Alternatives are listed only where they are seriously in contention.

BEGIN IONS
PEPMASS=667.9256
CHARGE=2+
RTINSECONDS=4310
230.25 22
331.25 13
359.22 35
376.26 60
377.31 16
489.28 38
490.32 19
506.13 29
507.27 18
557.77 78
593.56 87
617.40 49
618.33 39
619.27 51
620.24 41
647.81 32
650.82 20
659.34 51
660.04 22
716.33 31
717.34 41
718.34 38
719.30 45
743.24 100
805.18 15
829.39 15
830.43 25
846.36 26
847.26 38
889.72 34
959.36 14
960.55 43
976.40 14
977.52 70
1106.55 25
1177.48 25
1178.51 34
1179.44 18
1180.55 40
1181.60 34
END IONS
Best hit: (tmt)-EFLVQLK(tmt)
Probability: 99%
Modified residues: a TMT 6/10/11-plex tag on the N-terminus and a TMT 6/10/11-plex tag on K7 | Calculated mass: 1333.8375 Da | Share of listed intensity explained: 27% | Backbone bonds with an ion: 6 of 6 | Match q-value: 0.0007 | Order not shown by the fragments: none
Annotation: a1 at 331.25, b1 at 359.22, y1 at 376.26, y1+i at 377.31, y2 at 489.28, b2 at 506.13, y3 at 617.40, b3 at 619.27, y4 at 716.33, y5 or b5-NH3 at 829.39, b5 at 846.36, b6 at 959.36, y6 at 976.40

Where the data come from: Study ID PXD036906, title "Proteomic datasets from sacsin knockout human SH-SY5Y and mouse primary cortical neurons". The sample comes from Mus musculus. Proteins were digested with trypsin. The method of fragmentation was CID. Low-resolution MS/MS; allow 0.5 m/z on fragment masses.